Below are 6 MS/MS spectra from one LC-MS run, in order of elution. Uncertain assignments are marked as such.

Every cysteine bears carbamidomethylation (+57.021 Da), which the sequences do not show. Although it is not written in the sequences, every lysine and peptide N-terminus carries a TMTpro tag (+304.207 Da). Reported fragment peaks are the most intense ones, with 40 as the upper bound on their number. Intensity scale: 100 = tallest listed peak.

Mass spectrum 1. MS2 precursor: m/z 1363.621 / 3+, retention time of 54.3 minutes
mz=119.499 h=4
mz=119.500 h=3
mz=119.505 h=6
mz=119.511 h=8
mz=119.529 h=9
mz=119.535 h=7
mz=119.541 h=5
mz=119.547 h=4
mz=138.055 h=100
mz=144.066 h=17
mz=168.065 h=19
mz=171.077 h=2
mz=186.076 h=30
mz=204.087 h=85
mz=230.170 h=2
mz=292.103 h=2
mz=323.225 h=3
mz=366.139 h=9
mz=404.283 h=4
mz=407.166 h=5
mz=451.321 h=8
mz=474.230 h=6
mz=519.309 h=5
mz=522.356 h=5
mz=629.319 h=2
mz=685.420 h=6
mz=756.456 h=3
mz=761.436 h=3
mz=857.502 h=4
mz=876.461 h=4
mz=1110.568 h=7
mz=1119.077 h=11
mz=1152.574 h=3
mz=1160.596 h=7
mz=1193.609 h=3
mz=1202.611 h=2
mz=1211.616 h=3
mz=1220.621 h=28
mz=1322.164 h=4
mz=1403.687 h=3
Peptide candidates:
- VDLEDFENNTAYAK with an N-glycan of about 1851 Da, composition not settled, taking the precursor as the M+1 isotope peak (very likely, 90%)
Measured neutral mass: 4087.841 Da
Peak assignments: 451.321 (y1); 522.356 (y2); 685.420 (y3); 756.456 (y4); 857.502 (y5); 404.283 (b1); 519.309 (b2); 761.436 (b4); 876.461 (b5); 1152.574 (b7); 138.055 (HexNAc fragment); 144.066 (HexNAc fragment); 168.065 (HexNAc-2H2O); 186.076 (HexNAc-H2O); 204.087 (HexNAc); 366.139 (HexHexNAc); 1119.077 (Y0^2+); 1220.621 (Y1^2+); 1322.164 (Y2^2+)

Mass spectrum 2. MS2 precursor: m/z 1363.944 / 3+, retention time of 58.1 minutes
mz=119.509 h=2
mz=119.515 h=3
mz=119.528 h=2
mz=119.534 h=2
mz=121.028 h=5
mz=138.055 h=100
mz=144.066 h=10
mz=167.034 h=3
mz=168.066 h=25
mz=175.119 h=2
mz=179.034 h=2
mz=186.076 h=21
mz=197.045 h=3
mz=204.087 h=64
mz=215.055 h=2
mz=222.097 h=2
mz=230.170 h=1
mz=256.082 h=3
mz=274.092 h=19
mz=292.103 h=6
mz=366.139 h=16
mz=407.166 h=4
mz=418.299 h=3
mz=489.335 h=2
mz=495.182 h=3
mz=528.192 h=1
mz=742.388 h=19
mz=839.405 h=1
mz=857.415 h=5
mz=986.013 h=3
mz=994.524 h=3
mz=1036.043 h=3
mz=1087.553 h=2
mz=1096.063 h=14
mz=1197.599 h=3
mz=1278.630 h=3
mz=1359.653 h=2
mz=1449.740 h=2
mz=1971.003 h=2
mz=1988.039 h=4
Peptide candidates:
- LANLTQGEDQYYLR plus an N-glycan near 2102 Da; its composition is open (very likely, 90%)
Measured neutral mass: 4088.810 Da
Peak assignments: 175.119 (y1); 742.388 (y5); 857.415 (y6); 418.299 (b1); 489.335 (b2); 839.405 (y6-H2O); 138.055 (HexNAc fragment); 144.066 (HexNAc fragment); 168.066 (HexNAc-2H2O); 186.076 (HexNAc-H2O); 204.087 (HexNAc); 366.139 (HexHexNAc); 528.192 (Hex2HexNAc); 994.524 (Y0^2+); 1096.063 (Y1^2+); 1197.599 (Y2^2+); 1278.630 (Y3^2+); 1359.653 (Y4^2+); 1988.039 (Y0)

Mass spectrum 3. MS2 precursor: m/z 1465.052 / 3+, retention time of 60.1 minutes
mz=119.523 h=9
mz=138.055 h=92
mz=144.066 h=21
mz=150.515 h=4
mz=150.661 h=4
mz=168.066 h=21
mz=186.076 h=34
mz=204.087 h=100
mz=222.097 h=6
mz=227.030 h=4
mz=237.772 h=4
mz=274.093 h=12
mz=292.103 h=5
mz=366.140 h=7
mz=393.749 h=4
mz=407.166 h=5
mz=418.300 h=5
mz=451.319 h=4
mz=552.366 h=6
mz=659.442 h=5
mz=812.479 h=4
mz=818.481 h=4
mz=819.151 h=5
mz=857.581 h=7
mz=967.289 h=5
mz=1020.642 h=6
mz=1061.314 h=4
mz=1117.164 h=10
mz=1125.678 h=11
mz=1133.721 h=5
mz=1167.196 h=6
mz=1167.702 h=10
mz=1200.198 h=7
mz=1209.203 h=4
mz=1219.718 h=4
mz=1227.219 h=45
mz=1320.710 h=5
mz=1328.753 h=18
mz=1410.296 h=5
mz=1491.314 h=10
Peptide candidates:
- LLQVVYLHSNNITK carrying about 2143 Da of N-glycan of unsettled composition (very likely, 90%)
Measured neutral mass: 4392.134 Da
Peak assignments: 451.319 (y1); 552.366 (y2); 418.300 (b1); 659.442 (b3); 857.581 (b5); 1020.642 (b6); 1133.721 (b7); 138.055 (HexNAc fragment); 144.066 (HexNAc fragment); 168.066 (HexNAc-2H2O); 186.076 (HexNAc-H2O); 204.087 (HexNAc); 366.140 (HexHexNAc); 818.481 (Y1^3+); 1125.678 (Y0^2+); 1227.219 (Y1^2+); 1328.753 (Y2^2+)

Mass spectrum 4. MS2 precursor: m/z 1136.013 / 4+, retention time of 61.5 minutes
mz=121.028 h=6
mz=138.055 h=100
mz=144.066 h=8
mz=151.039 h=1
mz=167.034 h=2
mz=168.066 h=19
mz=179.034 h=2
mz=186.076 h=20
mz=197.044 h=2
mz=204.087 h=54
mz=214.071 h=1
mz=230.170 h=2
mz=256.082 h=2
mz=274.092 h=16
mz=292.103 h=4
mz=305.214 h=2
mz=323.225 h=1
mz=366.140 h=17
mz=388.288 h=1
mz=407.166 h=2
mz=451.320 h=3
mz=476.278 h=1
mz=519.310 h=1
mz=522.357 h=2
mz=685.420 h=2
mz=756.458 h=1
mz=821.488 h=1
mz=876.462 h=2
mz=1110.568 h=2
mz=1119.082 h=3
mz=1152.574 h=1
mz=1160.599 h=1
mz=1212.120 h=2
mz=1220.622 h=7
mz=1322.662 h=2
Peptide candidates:
- VDLEDFENNTAYAK with an N-glycan of about 2304 Da, composition not settled (very likely, 90%)
Measured neutral mass: 4540.023 Da
Peak assignments: 451.320 (y1); 522.357 (y2); 685.420 (y3); 756.458 (y4); 519.310 (b2); 876.462 (b5); 1152.574 (b7); 138.055 (HexNAc fragment); 144.066 (HexNAc fragment); 168.066 (HexNAc-2H2O); 186.076 (HexNAc-H2O); 204.087 (HexNAc); 274.092 (NeuAc-H2O); 292.103 (NeuAc); 366.140 (HexHexNAc); 1119.082 (Y0^2+); 1220.622 (Y1^2+); 305.214 (cleaved tag)

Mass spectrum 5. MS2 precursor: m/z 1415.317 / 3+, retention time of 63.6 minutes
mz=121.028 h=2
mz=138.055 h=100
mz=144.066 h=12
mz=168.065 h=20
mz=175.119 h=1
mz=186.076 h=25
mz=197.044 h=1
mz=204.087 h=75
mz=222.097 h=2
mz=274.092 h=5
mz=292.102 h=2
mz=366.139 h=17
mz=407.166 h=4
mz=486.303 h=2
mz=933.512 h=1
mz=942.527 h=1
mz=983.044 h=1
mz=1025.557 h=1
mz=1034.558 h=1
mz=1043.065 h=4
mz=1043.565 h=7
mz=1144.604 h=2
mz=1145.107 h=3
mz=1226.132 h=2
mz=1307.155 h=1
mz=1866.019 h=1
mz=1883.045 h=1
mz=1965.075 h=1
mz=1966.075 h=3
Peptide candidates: not identified
Measured neutral mass: 4242.929 Da

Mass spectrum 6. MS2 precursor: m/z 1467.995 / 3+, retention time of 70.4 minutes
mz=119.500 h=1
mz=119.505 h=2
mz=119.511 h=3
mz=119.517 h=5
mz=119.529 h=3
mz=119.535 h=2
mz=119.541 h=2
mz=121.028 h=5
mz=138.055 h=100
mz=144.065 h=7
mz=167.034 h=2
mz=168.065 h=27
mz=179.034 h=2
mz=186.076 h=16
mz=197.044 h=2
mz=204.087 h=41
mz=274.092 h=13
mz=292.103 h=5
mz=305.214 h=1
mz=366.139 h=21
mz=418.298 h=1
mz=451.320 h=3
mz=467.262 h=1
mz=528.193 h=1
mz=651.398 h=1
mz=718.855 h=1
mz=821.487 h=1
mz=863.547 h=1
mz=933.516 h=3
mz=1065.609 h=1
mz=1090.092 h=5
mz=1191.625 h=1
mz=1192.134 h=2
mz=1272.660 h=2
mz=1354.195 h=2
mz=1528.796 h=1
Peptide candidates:
- NMTLFSDLVAEK with an N-glycan of about 2426 Da, composition not settled (very likely, 90%)
Measured neutral mass: 4400.963 Da
Peak assignments: 451.320 (y1); 651.398 (y3); 863.547 (y5); 1065.609 (y7); 138.055 (HexNAc fragment); 144.065 (HexNAc fragment); 168.065 (HexNAc-2H2O); 186.076 (HexNAc-H2O); 204.087 (HexNAc); 366.139 (HexHexNAc); 528.193 (Hex2HexNAc); 1090.092 (Y1^2+); 1191.625 (Y2^2+); 1272.660 (Y3^2+); 305.214 (cleaved tag); 1192.134 (Y2^2+ 13C)

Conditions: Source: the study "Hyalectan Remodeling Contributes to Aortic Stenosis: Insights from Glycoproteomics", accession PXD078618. Source species: Homo sapiens. Glycoproteomic profiling of human aortic valve leaflets to study extracellular matrix and proteoglycan (hyalectan) remodeling in calcific aortic valve disease. Control valves from transplant donors were compared with noncalcified and calcified regions of diseased valves, multiplexed by TMTpro labelling with a pooled reference channel. Recorded for this sample: material: aortic valve leaflet; extract: guanidine HCl extract, glycopeptide enriched (HILIC-Z); multiplexed groups: control valve, noncalcified and calcified regions of diseased valve, pooled reference. The protein sample was treated with trypsin for digestion. These are HCD spectra acquired on Orbitrap Ascend.